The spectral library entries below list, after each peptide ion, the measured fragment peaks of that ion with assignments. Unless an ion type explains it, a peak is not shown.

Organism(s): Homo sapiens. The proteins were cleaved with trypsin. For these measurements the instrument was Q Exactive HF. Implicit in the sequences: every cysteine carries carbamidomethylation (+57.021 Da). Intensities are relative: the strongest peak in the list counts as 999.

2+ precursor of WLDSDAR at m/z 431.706
112.09, 11 = Imm-R-NH3
158.09, 44 = y1-NH3
159.09, 615 = Imm-W
175.12, 150 = y1
203.07, 13 = internal DS
229.13, 55 = y2-NH3
246.16, 999 = y2
272.18, 242 = a2
300.08, 22 = internal DSD-H2O
300.17, 18 = b2
318.09, 46 = internal DSD
344.16, 14 = y3-NH3
361.18, 23 = y3
389.13, 13 = internal DSDA
448.22, 274 = y4
545.23, 49 = y5-H2O
546.22, 44 = y5-NH3
563.24, 597 = y5
617.25, 13 = b5
658.31, 12 = y6-H2O
676.33, 392 = y6
Chance of being right: 99%

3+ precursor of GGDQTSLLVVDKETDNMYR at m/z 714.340
102.06, 249 = Imm-E
115.05, 292 = b2
136.08, 195 = Imm-Y
175.12, 961 = y1
230.08, 395 = b3
314.21, 268 = internal SLL
528.74, 232 = y8²⁺
583.26, 826 = y4
586.25, 717 = y9²⁺
635.79, 747 = y10²⁺
685.32, 985 = y11²⁺
698.29, 207 = y5
741.86, 737 = y12²⁺
798.40, 320 = y13²⁺
799.34, 636 = y6
841.93, 343 = y14²⁺
892.44, 675 = y15²⁺
928.38, 999 = y7
947.95, 710 = y16-NH3²⁺
1056.47, 381 = y8
1171.50, 942 = y9
1270.56, 968 = y10
1369.63, 251 = y11
Chance of being right: 90%

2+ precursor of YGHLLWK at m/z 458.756
110.07, 640 = Imm-H
129.10, 992 = y1-H2O
130.09, 487 = y1-NH3
136.08, 999 = Imm-Y
147.11, 721 = y1
159.09, 373 = Imm-W
223.16, 93 = internal HL-CO
251.15, 124 = internal HL
308.17, 313 = internal GHL
333.19, 301 = y2
348.71, 457 = y5²⁺
358.15, 436 = b3
443.24, 90 = a4
446.28, 124 = y3
471.23, 123 = b4
559.36, 106 = y4
584.31, 138 = b5
753.44, 139 = y6
Chance of being right: 99%